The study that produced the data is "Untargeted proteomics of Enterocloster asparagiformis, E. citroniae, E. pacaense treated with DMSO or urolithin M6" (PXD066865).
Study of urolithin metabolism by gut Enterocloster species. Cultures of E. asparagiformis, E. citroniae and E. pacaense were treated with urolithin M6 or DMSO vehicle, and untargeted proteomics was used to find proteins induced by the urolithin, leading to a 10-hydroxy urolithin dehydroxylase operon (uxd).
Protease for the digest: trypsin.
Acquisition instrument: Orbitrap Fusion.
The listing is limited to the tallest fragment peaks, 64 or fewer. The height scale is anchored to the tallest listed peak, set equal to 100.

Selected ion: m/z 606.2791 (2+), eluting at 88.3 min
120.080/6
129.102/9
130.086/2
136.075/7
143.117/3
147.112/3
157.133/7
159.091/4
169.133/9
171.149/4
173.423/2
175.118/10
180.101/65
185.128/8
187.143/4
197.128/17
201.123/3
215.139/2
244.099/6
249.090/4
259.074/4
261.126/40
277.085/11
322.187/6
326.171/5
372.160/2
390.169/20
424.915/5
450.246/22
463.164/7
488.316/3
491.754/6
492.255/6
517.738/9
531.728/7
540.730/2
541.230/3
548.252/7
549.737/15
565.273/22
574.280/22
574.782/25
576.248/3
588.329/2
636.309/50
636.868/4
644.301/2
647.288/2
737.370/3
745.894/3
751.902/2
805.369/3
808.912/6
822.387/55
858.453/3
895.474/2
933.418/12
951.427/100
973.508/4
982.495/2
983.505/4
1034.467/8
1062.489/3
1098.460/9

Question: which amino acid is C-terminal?
R (arginine).

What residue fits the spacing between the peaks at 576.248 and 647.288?
The gap equals 71.040 and corresponds to alanine (A), which has a residue mass of 71.037.

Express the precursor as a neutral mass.
Computed: 1210.544 Da. Method: (m/z − 1.00728) × 2.

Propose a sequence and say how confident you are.
IM(ox)EWADQFR (0.99)

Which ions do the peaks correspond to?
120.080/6 F immonium
129.102/9 ?
130.086/2 ?
136.075/7 ?
143.117/3 ?
147.112/3 ?
157.133/7 ?
159.091/4 W immonium
169.133/9 ?
171.149/4 ?
173.423/2 ?
175.118/10 y_1
180.101/65 ?
185.128/8 ?
187.143/4 ?
197.128/17 b_2-CH4SO
201.123/3 ?
215.139/2 ?
244.099/6 ?
249.090/4 internal-M(ox)E-CO
259.074/4 internal-M(ox)E-H2O
261.126/40 b_2
277.085/11 internal-M(ox)E
322.187/6 y_2
326.171/5 b_3-CH4SO
372.160/2 b_3-H2O
390.169/20 b_3
424.915/5 ?
450.246/22 y_3
463.164/7 internal-M(ox)EW
488.316/3 ?
491.754/6 ?
492.255/6 ?
517.738/9 y_8-CH4SO^2
531.728/7 ?
540.730/2 y_8-H2O^2
541.230/3 ?
548.252/7 a_4
549.737/15 y_8^2
565.273/22 y_4
574.280/22 precursor-CH4SO^2
574.782/25 precursor-CH4SO^2 13C
576.248/3 b_4
588.329/2 ?
636.309/50 y_5
636.868/4 ?
644.301/2 ?
647.288/2 b_5
737.370/3 ?
745.894/3 ?
751.902/2 ?
805.369/3 y_6-NH3
808.912/6 ?
822.387/55 y_6
858.453/3 ?
895.474/2 ?
933.418/12 y_7-H2O
951.427/100 y_7
973.508/4 ?
982.495/2 ?
983.505/4 ?
1034.467/8 y_8-CH4SO
1062.489/3 ?
1098.460/9 y_8